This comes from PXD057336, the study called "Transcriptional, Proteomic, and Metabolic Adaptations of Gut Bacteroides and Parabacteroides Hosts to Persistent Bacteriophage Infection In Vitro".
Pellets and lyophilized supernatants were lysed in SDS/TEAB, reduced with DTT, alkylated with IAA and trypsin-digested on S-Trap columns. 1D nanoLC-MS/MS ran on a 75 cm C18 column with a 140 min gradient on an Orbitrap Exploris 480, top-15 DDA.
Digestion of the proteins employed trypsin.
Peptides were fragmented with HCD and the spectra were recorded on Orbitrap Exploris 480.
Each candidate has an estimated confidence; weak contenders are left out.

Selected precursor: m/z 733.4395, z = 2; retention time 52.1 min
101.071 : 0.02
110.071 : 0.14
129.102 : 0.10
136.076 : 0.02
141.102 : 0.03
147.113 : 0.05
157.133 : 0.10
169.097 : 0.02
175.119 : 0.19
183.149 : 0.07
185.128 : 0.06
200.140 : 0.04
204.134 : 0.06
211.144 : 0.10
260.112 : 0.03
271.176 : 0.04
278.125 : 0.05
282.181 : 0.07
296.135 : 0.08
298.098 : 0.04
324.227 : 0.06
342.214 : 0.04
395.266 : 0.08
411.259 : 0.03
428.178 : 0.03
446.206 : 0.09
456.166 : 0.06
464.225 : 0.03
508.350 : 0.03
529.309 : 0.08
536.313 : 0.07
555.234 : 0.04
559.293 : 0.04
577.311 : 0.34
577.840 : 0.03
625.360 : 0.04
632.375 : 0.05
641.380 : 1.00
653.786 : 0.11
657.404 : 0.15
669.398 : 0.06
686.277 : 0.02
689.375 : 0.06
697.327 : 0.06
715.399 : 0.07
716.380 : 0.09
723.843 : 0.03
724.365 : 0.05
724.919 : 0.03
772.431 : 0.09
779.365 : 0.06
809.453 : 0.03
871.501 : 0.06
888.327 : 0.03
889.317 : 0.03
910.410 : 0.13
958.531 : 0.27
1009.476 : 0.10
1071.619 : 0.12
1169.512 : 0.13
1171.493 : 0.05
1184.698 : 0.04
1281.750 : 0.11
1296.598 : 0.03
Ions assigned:
129.102  y1-H2O+
147.113  y1+
157.133  a2+
183.149  LP-CO internal
185.128  b2+
211.144  LP internal
282.181  b3+
324.227  LPL internal
395.266  b4+
411.259  PLLS internal
508.350  b5+
529.309  y4+
536.313  y9++
625.360  PLLSVD internal
632.375  y11-H2O++
641.380  y11++
657.404  y5+
772.431  y6+
871.501  y7+
958.531  y8+
1071.619  y9+
1184.698  y10+
1281.750  y11+
Candidates, best first:
1) ALPLLSVDKPREK | firm, 99%
Mods: none
Calculated monoisotopic mass: 1464.8664 Da
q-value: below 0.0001
From protein: Uncharacterized protein (DWX27_04630, A0A412PDD9)
Location: 221-233
Organism: Bacteroides intestinalis